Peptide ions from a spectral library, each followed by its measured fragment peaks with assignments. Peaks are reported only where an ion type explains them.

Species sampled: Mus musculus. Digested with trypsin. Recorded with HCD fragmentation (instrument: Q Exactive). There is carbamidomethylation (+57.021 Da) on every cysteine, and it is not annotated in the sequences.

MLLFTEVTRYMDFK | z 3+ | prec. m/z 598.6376
x=129.103 y=197 y1-H2O
x=130.087 y=92 y1-NH3
x=136.076 y=46 immonium Y
x=147.114 y=221 y1
x=199.181 y=54 int LL-CO
x=217.137 y=999 a2
x=227.176 y=37 int LL
x=233.166 y=215 int LF-CO
x=245.133 y=400 b2
x=261.160 y=45 int LF
x=276.173 y=30 y2-H2O
x=294.182 y=612 y2
x=358.215 y=34 b3
x=409.210 y=28 y3
x=645.314 y=202 y10(2+)
x=709.852 y=39 y11-H2O(2+)
x=718.849 y=306 y11(2+)
x=766.377 y=45 y12-H2O(2+)
x=775.393 y=375 y12(2+)
x=831.934 y=55 y13(2+)
x=960.461 y=41 y7
x=1059.524 y=87 y8
x=1289.617 y=107 y10
Conf.: 99%

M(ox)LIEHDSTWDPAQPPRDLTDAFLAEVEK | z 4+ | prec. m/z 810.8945
x=229.120 y=36 int DL
x=233.132 y=135 a2
x=258.145 y=34 y2-H2O
x=297.157 y=186 int PAQ
x=374.215 y=33 b3
x=504.266 y=38 y4
x=575.302 y=184 y5
x=622.766 y=96 b10(2+)
x=666.351 y=209 y18(3+)
x=671.296 y=39 b11(2+)
x=688.390 y=160 y6
x=755.335 y=33 b6
x=802.415 y=44 y14(2+)
x=835.456 y=102 y7
x=841.942 y=32 y15-H2O(2+)
x=842.362 y=41 b7
x=850.947 y=850 y15(2+)
x=888.485 y=35 y8-H2O
x=905.969 y=39 y16-H2O(2+)
x=906.473 y=220 y16-NH3(2+)
x=914.991 y=164 y16(2+)
x=925.407 y=95 b8-H2O
x=943.416 y=191 b8
x=950.506 y=167 y17(2+)
x=999.023 y=999 y18(2+)
x=1056.535 y=229 y19(2+)
x=1111.504 y=35 b9-H2O
x=1180.529 y=97 b10-CH4SO
x=1226.522 y=44 b10-H2O
x=1244.528 y=379 b10
x=1412.614 y=40 b12
Conf.: 99%

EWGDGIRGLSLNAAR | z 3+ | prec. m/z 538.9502
x=159.092 y=94 immonium W
x=175.120 y=154 y1
x=258.146 y=82 int GLS
x=288.135 y=65 a2
x=298.120 y=185 b2-H2O
x=431.237 y=189 y4
x=479.285 y=97 y9(2+)
x=544.319 y=31 y5
x=564.337 y=497 y11(2+)
x=621.852 y=122 y12(2+)
x=631.351 y=128 y6
x=641.360 y=108 y13-H2O(2+)
x=650.361 y=999 y13(2+)
x=853.405 y=73 b8-H2O
x=1053.500 y=34 b10-H2O
Conf.: 99%

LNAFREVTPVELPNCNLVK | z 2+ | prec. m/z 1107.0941
x=246.182 y=122 y2
x=359.266 y=59 y3
x=372.135 y=33 int PNC
x=473.310 y=69 y4
x=486.177 y=88 int PNCN
x=599.260 y=181 int PNCNL
x=633.342 y=62 y5
x=698.332 y=82 int PNCNLV
x=827.413 y=99 y7-NH3
x=830.453 y=217 b7
x=844.436 y=613 y7
x=913.484 y=95 b8-H2O
x=931.503 y=545 b8
x=957.523 y=285 y8
x=976.006 y=32 b17-NH3(2+)
x=984.514 y=203 b17(2+)
x=1034.041 y=137 b18(2+)
x=1086.557 y=105 y9
x=1098.079 y=111 parent-H2O(2+)
x=1098.582 y=424 parent-NH3(2+)
x=1127.629 y=180 b10
x=1256.669 y=531 b11
x=1265.653 y=67 y11-NH3
x=1282.687 y=335 y11
x=1341.754 y=90 a12
x=1369.750 y=999 b12
x=1383.734 y=76 y12
x=1611.834 y=34 y14
x=1854.900 y=32 b16
x=1968.017 y=76 b17
x=2067.067 y=57 b18
Conf.: 99%

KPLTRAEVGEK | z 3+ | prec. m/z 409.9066
x=86.097 y=17 immonium L/I
x=101.108 y=26 a1
x=102.056 y=37 immonium E
x=129.103 y=331 y1-H2O
x=130.087 y=141 y1-NH3
x=147.113 y=189 y1
x=183.150 y=51 int PL-CO
x=211.145 y=28 int PL
x=258.145 y=26 y2-H2O
x=276.156 y=20 y2
x=333.178 y=50 y3
x=367.209 y=72 y10(3+)
x=398.739 y=11 b7(2+)
x=403.904 y=12 parent-H2O(3+)
x=404.232 y=174 parent-NH3(3+)
x=432.246 y=53 y4
x=445.241 y=42 y8(2+)
x=476.785 y=18 b9(2+)
x=501.783 y=126 y9(2+)
x=532.300 y=18 b10-H2O(2+)
x=532.792 y=34 b10-NH3(2+)
x=541.306 y=69 b10(2+)
x=541.802 y=81 y10-NH3(2+)
x=550.310 y=999 y10(2+)
x=668.374 y=68 int PLTRAE
x=889.475 y=34 y8
Conf.: 99%

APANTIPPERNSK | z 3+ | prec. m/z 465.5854
x=102.056 y=78 immonium E
x=129.103 y=342 y1-H2O
x=130.087 y=177 y1-NH3
x=141.103 y=431 a2
x=147.113 y=287 y1
x=169.098 y=268 b2
x=186.088 y=51 int AN
x=216.099 y=71 int NT
x=240.135 y=65 b3
x=269.125 y=121 int ANT-H2O
x=283.141 y=131 int PAN
x=287.136 y=191 int ANT
x=365.697 y=59 y6(2+)
x=384.189 y=141 int PANT
x=405.220 y=58 y7-H2O(2+)
x=414.223 y=869 y7(2+)
x=437.220 y=51 b5-H2O
x=441.907 y=471 y12(3+)
x=455.225 y=90 b5
x=497.273 y=61 int PANTI
x=578.313 y=134 y10(2+)
x=613.829 y=178 y11(2+)
x=730.387 y=335 y6
x=809.430 y=53 y7-H2O
x=810.417 y=54 y7-NH3
x=827.439 y=999 y7
Conf.: 99%